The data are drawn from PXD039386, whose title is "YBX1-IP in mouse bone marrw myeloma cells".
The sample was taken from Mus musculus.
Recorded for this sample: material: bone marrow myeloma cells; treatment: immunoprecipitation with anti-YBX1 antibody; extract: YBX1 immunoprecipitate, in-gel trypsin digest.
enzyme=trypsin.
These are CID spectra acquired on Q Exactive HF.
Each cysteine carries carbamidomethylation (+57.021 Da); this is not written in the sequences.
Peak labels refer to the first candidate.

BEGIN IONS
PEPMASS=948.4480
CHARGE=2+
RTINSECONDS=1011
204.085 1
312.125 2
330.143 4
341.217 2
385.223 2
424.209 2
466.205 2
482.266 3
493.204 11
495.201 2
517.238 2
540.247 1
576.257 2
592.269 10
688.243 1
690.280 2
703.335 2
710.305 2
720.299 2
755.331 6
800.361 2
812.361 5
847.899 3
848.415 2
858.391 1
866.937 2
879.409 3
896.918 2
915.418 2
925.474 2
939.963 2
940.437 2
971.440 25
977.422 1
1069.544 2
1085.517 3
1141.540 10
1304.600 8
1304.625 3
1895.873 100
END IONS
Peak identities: {"385.223": "y3 +THK", "482.266": "y4 +P", "800.361": "y7 +TGC", "971.440": "y10 +GGG", "1141.540": "y12 +GI", "1304.600": "y13 +Y", "847.899": "y16++ +QYV", "330.143": "b3 +SNQ", "493.204": "b4 +Y", "592.269": "b5 +V", "755.331": "b6 +Y", "812.361": "b7 +G", "312.125": "b3-H2O", "1895.873": "p"}
Possible peptides:
1. SNQYVYGIGGGTGCPTHK | almost certain, 99%
Chemical formula: C81H122N24O27S
Calculated monoisotopic mass: 1894.8632 Da
Share of listed intensity explained: 80%
Bonds covered: 10 of 17
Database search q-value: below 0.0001
Source protein: Poly [ADP-ribose] polymerase tankyrase-1 (Tnks, Q6PFX9)
Position in protein: 1214-1231
Taxon: Mus musculus